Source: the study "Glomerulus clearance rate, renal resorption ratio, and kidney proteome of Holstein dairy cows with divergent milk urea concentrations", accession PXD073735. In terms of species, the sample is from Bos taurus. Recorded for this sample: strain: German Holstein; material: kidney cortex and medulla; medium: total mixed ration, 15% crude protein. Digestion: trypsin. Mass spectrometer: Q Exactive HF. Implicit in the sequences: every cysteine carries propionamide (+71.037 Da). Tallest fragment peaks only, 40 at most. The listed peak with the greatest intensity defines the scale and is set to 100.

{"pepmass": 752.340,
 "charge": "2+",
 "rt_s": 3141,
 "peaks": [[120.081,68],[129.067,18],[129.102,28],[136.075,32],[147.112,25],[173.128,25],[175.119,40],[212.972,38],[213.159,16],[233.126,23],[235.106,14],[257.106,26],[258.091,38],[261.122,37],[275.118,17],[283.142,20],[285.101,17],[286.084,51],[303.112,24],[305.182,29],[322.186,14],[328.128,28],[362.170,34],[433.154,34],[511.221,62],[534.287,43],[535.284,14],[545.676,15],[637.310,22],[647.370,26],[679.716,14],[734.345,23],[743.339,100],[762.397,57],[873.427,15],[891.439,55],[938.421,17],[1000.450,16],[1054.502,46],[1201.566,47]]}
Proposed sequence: QCFYEDITQGTK
Certainty: confident, 99%
Formula: C65H98N16O23S
Calculated mass: 1502.6711 Da
Protein match: Transmembrane emp24 domain-containing protein 7 (TMED7, A4IFT6)
Organism: Bos taurus
Neutral mass: 1502.665 Da
Residues whose order the peaks leave open: Q1-C2, T8-Q9, G10-T11
Peaks accounted for:
120.081,imm F
129.102,y1-H2O
136.075,imm Y
147.112,y1
275.118,a2
285.101,b2-H2O
286.084,b2-NH3
303.112,b2
305.182,y3
433.154,b3-NH3
534.287,y5
647.370,y6
743.339,precursor-H2O 2+
762.397,y7
873.427,y8-H2O
891.439,y8
1054.502,y9
1201.566,y10